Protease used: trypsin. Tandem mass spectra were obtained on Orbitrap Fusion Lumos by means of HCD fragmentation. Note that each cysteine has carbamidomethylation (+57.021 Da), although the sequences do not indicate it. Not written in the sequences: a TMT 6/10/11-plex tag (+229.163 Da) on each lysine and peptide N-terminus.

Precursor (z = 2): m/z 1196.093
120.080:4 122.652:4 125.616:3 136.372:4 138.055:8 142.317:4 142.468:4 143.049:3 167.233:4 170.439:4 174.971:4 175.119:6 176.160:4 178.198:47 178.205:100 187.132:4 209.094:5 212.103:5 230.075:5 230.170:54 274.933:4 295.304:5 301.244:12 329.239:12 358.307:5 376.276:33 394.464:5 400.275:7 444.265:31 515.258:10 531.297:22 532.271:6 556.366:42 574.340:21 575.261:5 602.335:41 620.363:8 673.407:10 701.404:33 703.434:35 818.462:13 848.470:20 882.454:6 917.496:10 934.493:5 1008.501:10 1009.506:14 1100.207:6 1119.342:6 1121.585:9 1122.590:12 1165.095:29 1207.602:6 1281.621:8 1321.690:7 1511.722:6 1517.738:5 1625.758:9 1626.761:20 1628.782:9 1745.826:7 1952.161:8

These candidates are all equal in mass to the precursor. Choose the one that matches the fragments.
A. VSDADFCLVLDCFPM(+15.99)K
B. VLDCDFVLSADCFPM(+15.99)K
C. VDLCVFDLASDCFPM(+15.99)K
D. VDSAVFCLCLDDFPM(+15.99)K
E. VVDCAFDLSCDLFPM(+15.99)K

D - VDSAVFCLCLDDFPM(+15.99)K. The matched b and y ions number 5 for A, 3 for B, 4 for C, 12 for D and 3 for E.

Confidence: 0.99
Ions assigned: 120.080 (F immonium), 230.170 (cleaved tag), 301.244 (a1), 329.239 (b1), 376.276 (y1), 444.265 (b2), 531.297 (b3), 556.366 (y3-CH4SO), 574.340 (a4), 602.335 (b4), 620.363 (y3), 673.407 (a5), 701.404 (b5), 703.434 (y4-CH4SO), 818.462 (y5-CH4SO), 848.470 (b6), 882.454 (y5), 1008.501 (b7), 1121.585 (b8), 1122.590 (b8 iso1), 1281.621 (b9)